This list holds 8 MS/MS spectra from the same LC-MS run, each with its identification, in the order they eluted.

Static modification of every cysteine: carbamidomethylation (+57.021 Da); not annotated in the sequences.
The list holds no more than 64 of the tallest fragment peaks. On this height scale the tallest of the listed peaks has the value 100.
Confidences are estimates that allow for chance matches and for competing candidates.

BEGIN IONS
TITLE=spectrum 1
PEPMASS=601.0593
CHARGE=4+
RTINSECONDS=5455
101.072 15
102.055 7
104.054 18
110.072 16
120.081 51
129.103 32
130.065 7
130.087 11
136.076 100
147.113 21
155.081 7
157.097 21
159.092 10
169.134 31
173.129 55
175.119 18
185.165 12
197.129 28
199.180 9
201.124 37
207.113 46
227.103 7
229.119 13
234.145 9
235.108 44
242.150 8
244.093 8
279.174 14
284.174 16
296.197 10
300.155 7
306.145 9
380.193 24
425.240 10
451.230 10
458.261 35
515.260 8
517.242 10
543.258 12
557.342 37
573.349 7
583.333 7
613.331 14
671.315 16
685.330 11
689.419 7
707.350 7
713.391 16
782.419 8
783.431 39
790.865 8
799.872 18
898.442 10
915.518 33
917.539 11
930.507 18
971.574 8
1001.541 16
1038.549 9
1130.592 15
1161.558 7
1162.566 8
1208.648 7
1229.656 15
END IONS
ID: AYAPGGPAYQPVVEAFGTDILHK
How sure: almost certain, 99%
Peak assignments:
| m/z | ion |
|---|---|
| 147.11 | y1 |
| 284.17 | y2 |
| 783.43 | y7 |
| 930.51 | y8 |
| 1001.54 | y9 |
| 1130.59 | y10 |
| 1229.66 | y11 |
| 713.39 | y13²⁺ |
| 235.11 | b2 |
| 306.15 | b3 |
| 517.24 | b6 |
| 685.33 | b8 |
| 129.10 | y1-H2O |
| 130.09 | y1-NH3 |
| 207.11 | a2 |
| 296.20 | internal-PVV |
| 300.16 | internal-VEA |
| 380.19 | internal-PGGPA |
| 425.24 | internal-PVVE |
| 543.26 | internal-PGGPAY |
| 101.07 | imm Q |
| 102.06 | imm E |
| 110.07 | imm H |
| 120.08 | imm F |
| 136.08 | imm Y |

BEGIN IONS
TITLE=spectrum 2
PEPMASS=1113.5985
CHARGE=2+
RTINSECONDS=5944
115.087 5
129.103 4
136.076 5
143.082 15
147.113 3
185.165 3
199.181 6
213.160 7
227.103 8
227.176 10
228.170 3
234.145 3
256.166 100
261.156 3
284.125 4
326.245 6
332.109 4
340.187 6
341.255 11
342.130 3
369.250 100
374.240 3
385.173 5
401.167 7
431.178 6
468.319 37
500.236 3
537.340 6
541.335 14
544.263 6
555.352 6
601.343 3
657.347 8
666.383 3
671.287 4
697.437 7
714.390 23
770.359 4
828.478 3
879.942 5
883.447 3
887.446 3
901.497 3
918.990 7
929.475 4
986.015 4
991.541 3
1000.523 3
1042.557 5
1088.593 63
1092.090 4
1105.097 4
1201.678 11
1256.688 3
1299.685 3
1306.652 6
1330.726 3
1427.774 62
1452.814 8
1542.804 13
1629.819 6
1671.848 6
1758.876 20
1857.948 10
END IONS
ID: (carb)-VLIVSEDPELPYMRPPLSK
How sure: almost certain, 99%
Peak assignments:
| m/z | ion |
|---|---|
| 147.11 | y1 |
| 234.15 | y2 |
| 541.34 | y5 |
| 697.44 | y6 |
| 828.48 | y7 |
| 991.54 | y8 |
| 1088.59 | y9 |
| 1201.68 | y10 |
| 601.34 | y10²⁺ |
| 1330.73 | y11 |
| 1427.77 | y12 |
| 714.39 | y12²⁺ |
| 1542.80 | y13 |
| 1671.85 | y14 |
| 1758.88 | y15 |
| 879.94 | y15²⁺ |
| 1857.95 | y16 |
| 929.48 | y16²⁺ |
| 986.02 | y17²⁺ |
| 1042.56 | y18²⁺ |
| 143.08 | b1 |
| 256.17 | b2 |
| 369.25 | b3 |
| 468.32 | b4 |
| 555.35 | b5 |
| 129.10 | y1-H2O |
| 657.35 | y11-NH3²⁺ |
| 537.34 | b5-H2O |
| 666.38 | b6-H2O |
| 883.45 | b15-NH3²⁺ |
| 115.09 | a1 |
| 228.17 | a2 |
| 341.26 | a3 |
| 185.17 | internal-IV-CO |
| 199.18 | internal-LI-CO |
| 213.16 | internal-IV |
| 227.10 | internal-PE |
| 227.18 | internal-LI |
| 326.25 | internal-LIV |
| 332.11 | internal-SED |
| 340.19 | internal-PEL |
| 342.13 | internal-EDP |
| 431.18 | internal-VSED |
| 136.08 | imm Y |

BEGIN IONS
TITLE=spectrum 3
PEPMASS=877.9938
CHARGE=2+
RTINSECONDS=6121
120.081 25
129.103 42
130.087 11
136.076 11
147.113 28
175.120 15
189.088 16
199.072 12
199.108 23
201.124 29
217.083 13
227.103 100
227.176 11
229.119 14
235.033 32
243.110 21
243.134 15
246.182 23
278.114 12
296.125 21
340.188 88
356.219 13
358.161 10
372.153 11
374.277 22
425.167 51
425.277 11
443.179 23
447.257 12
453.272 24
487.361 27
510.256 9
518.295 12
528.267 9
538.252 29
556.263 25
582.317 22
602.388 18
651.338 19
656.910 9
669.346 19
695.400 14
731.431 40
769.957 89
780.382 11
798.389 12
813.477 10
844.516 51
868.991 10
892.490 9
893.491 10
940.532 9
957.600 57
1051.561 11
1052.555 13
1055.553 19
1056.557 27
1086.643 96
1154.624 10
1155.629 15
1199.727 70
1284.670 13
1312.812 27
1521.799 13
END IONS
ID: ESPELLELIEDLKVK
How sure: almost certain, 99%
Peak assignments:
| m/z | ion |
|---|---|
| 147.11 | y1 |
| 246.18 | y2 |
| 374.28 | y3 |
| 487.36 | y4 |
| 602.39 | y5 |
| 731.43 | y6 |
| 844.52 | y7 |
| 957.60 | y8 |
| 1086.64 | y9 |
| 1199.73 | y10 |
| 1312.81 | y11 |
| 656.91 | y11²⁺ |
| 769.96 | y13²⁺ |
| 813.48 | y14²⁺ |
| 217.08 | b2 |
| 443.18 | b4 |
| 556.26 | b5 |
| 669.35 | b6 |
| 798.39 | b7 |
| 129.10 | y1-H2O |
| 130.09 | y1-NH3 |
| 199.07 | b2-H2O |
| 296.13 | b3-H2O |
| 425.17 | b4-H2O |
| 538.25 | b5-H2O |
| 651.34 | b6-H2O |
| 780.38 | b7-H2O |
| 189.09 | a2 |
| 528.27 | a5 |
| 868.99 | p-H2O²⁺ |
| 199.11 | internal-PE-CO |
| 201.12 | internal-DL-CO |
| 227.10 | internal-PE |
| 227.18 | internal-LL |
| 229.12 | internal-DL |
| 243.13 | internal-EL |
| 340.19 | internal-PEL |
| 356.22 | internal-ELL |
| 358.16 | internal-IED |
| 453.27 | internal-PELL |
| 582.32 | internal-PELLE |
| 695.40 | internal-PELLEL |

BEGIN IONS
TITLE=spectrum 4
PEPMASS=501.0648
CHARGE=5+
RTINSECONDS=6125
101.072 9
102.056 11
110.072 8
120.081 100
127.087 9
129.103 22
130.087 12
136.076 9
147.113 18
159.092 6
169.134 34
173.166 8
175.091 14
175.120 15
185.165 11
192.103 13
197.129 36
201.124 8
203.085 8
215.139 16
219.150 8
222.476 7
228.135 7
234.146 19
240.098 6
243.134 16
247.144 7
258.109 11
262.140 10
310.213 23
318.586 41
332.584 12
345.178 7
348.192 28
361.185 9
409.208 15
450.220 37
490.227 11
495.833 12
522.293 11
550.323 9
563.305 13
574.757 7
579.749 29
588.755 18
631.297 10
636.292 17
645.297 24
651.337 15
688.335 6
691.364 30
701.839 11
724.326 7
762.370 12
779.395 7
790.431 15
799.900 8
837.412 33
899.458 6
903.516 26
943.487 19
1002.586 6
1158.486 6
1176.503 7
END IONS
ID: AMESHKDEFTIIPVLVGALSESK
How sure: almost certain, 99%
Peak assignments:
| m/z | ion |
|---|---|
| 147.11 | y1 |
| 234.15 | y2 |
| 450.22 | y4 |
| 563.31 | y5 |
| 691.36 | y7 |
| 790.43 | y8 |
| 903.52 | y9 |
| 1002.59 | y10 |
| 550.32 | y11²⁺ |
| 203.09 | b2 |
| 1176.50 | b10 |
| 588.76 | b10²⁺ |
| 645.30 | b11²⁺ |
| 701.84 | b12²⁺ |
| 799.90 | b14²⁺ |
| 129.10 | y1-H2O |
| 130.09 | y1-NH3 |
| 345.18 | y3-H2O |
| 1158.49 | b10-H2O |
| 579.75 | b10-H2O²⁺ |
| 636.29 | b11-H2O²⁺ |
| 175.09 | a2 |
| 169.13 | internal-PV-CO |
| 197.13 | internal-PV |
| 201.12 | internal-LS |
| 215.14 | internal-TI |
| 228.14 | internal-VGA |
| 310.21 | internal-IPV |
| 102.06 | imm E |
| 110.07 | imm H |
| 120.08 | imm F |

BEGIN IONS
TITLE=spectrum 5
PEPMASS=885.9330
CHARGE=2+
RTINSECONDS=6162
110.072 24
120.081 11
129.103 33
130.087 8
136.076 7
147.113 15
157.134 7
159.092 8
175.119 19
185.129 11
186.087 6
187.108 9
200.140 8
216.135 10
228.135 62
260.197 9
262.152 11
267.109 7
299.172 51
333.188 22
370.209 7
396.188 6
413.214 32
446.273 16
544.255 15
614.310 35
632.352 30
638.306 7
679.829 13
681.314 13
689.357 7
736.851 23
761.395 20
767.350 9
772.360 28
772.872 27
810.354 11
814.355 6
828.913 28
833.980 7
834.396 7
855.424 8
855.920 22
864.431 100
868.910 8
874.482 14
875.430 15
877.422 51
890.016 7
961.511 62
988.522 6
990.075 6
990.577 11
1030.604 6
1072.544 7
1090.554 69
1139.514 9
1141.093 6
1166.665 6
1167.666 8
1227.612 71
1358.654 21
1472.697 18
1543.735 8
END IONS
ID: (carb)-ALANMHESLEWLASR
How sure: almost certain, 99%
Peak assignments:
| m/z | ion |
|---|---|
| 175.12 | y1 |
| 262.15 | y2 |
| 333.19 | y3 |
| 446.27 | y4 |
| 632.35 | y5 |
| 761.40 | y6 |
| 874.48 | y7 |
| 961.51 | y8 |
| 1090.55 | y9 |
| 1227.61 | y10 |
| 614.31 | y10²⁺ |
| 1358.65 | y11 |
| 679.83 | y11²⁺ |
| 1472.70 | y12 |
| 736.85 | y12²⁺ |
| 1543.74 | y13 |
| 828.91 | y14²⁺ |
| 228.14 | b2 |
| 299.17 | b3 |
| 413.21 | b4 |
| 544.26 | b5 |
| 681.31 | b6 |
| 810.35 | b7 |
| 1139.51 | b10 |
| 1072.54 | y9-H2O |
| 396.19 | b4-NH3 |
| 200.14 | a2 |
| 877.42 | p-NH3²⁺ |
| 157.13 | internal-LA-CO |
| 185.13 | internal-LA |
| 186.09 | internal-AN |
| 267.11 | internal-HE |
| 110.07 | imm H |
| 159.09 | imm W |

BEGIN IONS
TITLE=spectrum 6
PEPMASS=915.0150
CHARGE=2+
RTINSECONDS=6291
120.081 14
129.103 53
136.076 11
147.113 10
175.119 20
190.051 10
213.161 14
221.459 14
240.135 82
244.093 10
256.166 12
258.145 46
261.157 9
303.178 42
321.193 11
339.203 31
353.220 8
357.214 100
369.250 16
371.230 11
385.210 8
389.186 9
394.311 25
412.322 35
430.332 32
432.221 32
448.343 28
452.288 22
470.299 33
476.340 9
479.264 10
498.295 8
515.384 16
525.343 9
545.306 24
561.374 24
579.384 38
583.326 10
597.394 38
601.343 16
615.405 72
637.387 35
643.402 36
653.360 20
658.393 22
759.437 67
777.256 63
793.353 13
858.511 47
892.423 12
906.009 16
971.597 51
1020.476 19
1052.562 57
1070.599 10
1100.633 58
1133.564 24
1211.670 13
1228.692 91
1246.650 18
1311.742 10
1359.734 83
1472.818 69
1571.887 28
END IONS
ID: EKVLMQELVTLIEQR
How sure: almost certain, 99%
Peak assignments:
| m/z | ion |
|---|---|
| 175.12 | y1 |
| 303.18 | y2 |
| 432.22 | y3 |
| 545.31 | y4 |
| 658.39 | y5 |
| 759.44 | y6 |
| 858.51 | y7 |
| 971.60 | y8 |
| 1100.63 | y9 |
| 1228.69 | y10 |
| 1359.73 | y11 |
| 1472.82 | y12 |
| 1571.89 | y13 |
| 258.15 | b2 |
| 357.21 | b3 |
| 470.30 | b4 |
| 601.34 | b5 |
| 1070.60 | b9 |
| 1211.67 | y10-NH3 |
| 240.14 | b2-H2O |
| 339.20 | b3-H2O |
| 452.29 | b4-H2O |
| 583.33 | b5-H2O |
| 906.01 | p-H2O²⁺ |
| 213.16 | internal-VL |

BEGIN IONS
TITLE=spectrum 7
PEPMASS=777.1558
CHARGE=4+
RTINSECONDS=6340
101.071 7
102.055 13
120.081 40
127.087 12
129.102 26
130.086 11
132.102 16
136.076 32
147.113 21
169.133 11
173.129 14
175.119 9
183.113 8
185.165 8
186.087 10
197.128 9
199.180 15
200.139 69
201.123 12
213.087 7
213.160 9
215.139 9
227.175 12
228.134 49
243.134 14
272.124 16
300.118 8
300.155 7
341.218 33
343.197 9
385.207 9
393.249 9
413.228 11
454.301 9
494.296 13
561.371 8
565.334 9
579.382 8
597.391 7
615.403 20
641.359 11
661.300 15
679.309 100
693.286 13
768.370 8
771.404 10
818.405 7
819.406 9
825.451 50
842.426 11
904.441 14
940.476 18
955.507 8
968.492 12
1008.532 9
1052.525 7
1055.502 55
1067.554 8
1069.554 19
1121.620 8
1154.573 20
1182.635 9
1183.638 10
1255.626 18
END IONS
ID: NIILEEGK(carb)EILVGDVGQTVDDPYATFVK
How sure: almost certain, 99%
Peak assignments:
| m/z | ion |
|---|---|
| 147.11 | y1 |
| 393.25 | y3 |
| 197.13 | y3²⁺ |
| 494.30 | y4 |
| 565.33 | y5 |
| 825.45 | y7 |
| 413.23 | y7²⁺ |
| 940.48 | y8 |
| 1055.50 | y9 |
| 1154.57 | y10 |
| 1255.63 | y11 |
| 228.13 | b2 |
| 341.22 | b3 |
| 454.30 | b4 |
| 1069.55 | b9 |
| 1182.64 | b10 |
| 129.10 | y1-H2O |
| 130.09 | y1-NH3 |
| 1052.53 | b9-NH3 |
| 200.14 | a2 |
| 173.13 | internal-TV-CO |
| 183.11 | internal-TV-H2O |
| 185.17 | internal-LV-CO |
| 186.09 | internal-GQ |
| 199.18 | internal-II-CO |
| 201.12 | internal-TV |
| 213.09 | internal-DP |
| 213.16 | internal-LV |
| 215.14 | internal-LE-CO |
| 227.18 | internal-II |
| 243.13 | internal-LE |
| 272.12 | internal-VGD |
| 385.21 | internal-LVGD |
| 101.07 | imm Q |
| 102.06 | imm E |
| 120.08 | imm F |
| 136.08 | imm Y |
| 1183.64 | b10 iso1 |

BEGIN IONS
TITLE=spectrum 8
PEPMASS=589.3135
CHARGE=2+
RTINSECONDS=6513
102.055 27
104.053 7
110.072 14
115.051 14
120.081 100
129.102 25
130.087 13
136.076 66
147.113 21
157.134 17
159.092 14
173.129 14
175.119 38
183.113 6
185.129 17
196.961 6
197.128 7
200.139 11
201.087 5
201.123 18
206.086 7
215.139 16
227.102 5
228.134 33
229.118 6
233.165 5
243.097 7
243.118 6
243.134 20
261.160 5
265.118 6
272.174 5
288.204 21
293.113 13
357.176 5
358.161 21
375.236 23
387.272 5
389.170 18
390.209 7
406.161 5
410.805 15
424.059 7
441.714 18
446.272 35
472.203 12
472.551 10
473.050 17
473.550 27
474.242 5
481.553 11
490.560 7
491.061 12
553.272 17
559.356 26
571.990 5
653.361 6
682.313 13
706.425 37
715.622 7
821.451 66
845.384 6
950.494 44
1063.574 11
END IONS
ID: (carb)-ALEDFLASLR
How sure: almost certain, 99%
Peak assignments:
| m/z | ion |
|---|---|
| 175.12 | y1 |
| 288.20 | y2 |
| 375.24 | y3 |
| 446.27 | y4 |
| 559.36 | y5 |
| 706.43 | y6 |
| 821.45 | y7 |
| 950.49 | y8 |
| 1063.57 | y9 |
| 115.05 | b1 |
| 228.13 | b2 |
| 357.18 | b3 |
| 472.20 | b4 |
| 200.14 | a2 |
| 157.13 | internal-LA-CO |
| 173.13 | internal-SL-CO |
| 183.11 | internal-SL-H2O |
| 185.13 | internal-LA |
| 201.12 | internal-SL |
| 215.14 | internal-LE-CO |
| 233.17 | internal-FL-CO |
| 243.13 | internal-LE |
| 261.16 | internal-FL |
| 358.16 | internal-LED |
| 102.06 | imm E |
| 120.08 | imm F |

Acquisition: Species sampled: Homo sapiens. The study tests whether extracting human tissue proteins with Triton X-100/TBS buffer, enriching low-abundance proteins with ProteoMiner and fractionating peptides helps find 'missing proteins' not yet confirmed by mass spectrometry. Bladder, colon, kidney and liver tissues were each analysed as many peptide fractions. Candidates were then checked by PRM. Recorded for this sample: material: bladder tissue; method: LC-MS/MS, Q Exactive HF. Digestion enzyme: trypsin. The fragments were produced by HCD.